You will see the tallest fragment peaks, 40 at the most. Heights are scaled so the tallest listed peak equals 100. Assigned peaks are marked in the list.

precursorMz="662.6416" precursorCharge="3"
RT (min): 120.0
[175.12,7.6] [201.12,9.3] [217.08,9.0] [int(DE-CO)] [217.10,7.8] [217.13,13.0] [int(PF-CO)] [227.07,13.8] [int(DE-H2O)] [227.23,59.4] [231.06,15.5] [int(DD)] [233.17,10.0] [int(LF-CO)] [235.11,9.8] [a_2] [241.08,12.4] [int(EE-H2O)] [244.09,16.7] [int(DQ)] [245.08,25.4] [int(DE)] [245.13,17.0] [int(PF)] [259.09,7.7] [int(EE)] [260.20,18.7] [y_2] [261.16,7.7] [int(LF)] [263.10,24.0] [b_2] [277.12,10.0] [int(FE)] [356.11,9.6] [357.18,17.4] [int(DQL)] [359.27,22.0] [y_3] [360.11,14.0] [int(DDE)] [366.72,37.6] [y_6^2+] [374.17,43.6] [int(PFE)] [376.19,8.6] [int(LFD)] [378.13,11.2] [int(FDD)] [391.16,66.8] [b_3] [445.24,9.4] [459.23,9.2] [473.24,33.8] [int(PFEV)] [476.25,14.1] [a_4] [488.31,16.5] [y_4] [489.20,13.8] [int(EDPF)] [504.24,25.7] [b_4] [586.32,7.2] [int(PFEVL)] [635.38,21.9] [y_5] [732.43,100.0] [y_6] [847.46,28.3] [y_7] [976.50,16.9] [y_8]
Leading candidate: FDQLFDDEEDPFEVLK 99%
Modifications: none
Error: +4.4 ppm
Backbone bonds with an ion: 10 of 15
Protein match: SERPINE1 mRNA-binding protein 1 isoform X1 (serbp1a, F1Q5Q3)
Species: Danio rerio

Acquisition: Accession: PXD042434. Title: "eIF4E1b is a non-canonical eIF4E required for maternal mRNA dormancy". The sample originates from Danio rerio. Protease: trypsin. Fragmentation mode: HCD.